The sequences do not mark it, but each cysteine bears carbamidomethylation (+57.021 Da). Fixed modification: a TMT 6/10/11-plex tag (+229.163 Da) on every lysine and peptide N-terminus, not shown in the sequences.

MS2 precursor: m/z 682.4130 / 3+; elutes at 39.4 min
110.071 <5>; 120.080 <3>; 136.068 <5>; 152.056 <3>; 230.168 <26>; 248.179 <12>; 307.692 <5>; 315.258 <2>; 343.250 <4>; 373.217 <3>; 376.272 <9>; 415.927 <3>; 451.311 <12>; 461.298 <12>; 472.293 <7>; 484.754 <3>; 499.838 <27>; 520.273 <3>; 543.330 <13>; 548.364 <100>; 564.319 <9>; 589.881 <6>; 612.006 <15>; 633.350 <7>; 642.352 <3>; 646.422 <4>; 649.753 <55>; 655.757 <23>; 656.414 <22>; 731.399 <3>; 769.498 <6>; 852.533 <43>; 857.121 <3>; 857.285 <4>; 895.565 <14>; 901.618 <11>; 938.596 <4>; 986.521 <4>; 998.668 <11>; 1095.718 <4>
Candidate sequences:
  LEAIIT(+79.97)PPPAKK (very high, 99%)
PTMs: phosphorylation on T6 | Molecular formula: C84[13C]12H165N17[15N]3O25P | Monoisotopic mass: 2044.2306 Da | Error: -6.6 ppm | Share of listed intensity explained: 72% | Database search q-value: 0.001 | Source protein: Core histone macro-H2A.1 (MACROH2A1, O75367) | Location: 124-135 | Precursor neutral mass: 2044.217 Da | Order not shown by the fragments: P9-K11
Assignments: 376.272 [y1 +K]; 901.618 [y4 +PAK]; 451.311 [y4++]; 998.668 [y5 +P]; 499.838 [y5++]; 1095.718 [y6 +P]; 548.364 [y6++]; 343.250 [b1 +L]; 472.293 [b2 +E]; 543.330 [b3 +A]; 656.414 [b4 +I]; 769.498 [b5 +I]; 589.881 [y7-H3PO4++]; 646.422 [y8-H3PO4++]; 852.533 [b6-H3PO4]; 315.258 [a1]; 649.753 [precursor-H3PO4+++]; 230.168 [tag ion]

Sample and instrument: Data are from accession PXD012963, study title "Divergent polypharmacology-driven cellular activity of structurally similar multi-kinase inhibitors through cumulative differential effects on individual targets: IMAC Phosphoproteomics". Derived from Homo sapiens. Sample details: strain: NCI-H1155; material: cells; health: lung cancer cell line; dose: 1 µM; time: 3 h; extract: IMAC phosphopeptide enrichment; tmt channels: DMSO vehicle, foretinib, cabozantinib (duplicates each). Protein digestion was performed with trypsin. Data were collected on Q Exactive.